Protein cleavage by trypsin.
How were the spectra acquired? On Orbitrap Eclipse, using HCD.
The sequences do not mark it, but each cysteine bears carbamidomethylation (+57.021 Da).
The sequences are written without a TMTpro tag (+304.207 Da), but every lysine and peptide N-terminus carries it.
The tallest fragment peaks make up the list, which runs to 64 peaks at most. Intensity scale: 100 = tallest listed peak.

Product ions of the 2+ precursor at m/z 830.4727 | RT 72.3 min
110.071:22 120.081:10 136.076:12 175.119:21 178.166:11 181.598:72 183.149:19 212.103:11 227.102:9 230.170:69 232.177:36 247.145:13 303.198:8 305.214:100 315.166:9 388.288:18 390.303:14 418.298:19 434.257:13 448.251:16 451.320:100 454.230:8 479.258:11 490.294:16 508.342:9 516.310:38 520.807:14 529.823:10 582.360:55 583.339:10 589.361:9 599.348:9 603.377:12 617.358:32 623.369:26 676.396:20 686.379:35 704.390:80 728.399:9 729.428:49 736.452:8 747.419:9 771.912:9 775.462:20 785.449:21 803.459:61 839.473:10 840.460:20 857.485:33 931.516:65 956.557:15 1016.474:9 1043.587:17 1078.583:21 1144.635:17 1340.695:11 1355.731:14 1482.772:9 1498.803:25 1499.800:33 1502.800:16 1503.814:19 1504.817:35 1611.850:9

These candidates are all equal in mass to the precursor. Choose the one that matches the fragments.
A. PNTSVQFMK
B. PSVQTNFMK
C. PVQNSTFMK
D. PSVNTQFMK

Answer: A

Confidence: 0.99
What each peak is:
immonium F 120.08
intact tag 305.21
int. SVQ 315.17
y1 451.32
b2 516.31
y2 582.36
a3 589.36
b3-H2O 599.35
b3 617.36
a4 676.40
b4-H2O 686.38
b4 704.39
y3 729.43
a5 775.46
b5-H2O 785.45
b5 803.46
y4-H2O 839.47
y4-NH3 840.46
y4 857.49
b6 931.52
y5 956.56
y6 1043.59
b7 1078.58
y7 1144.64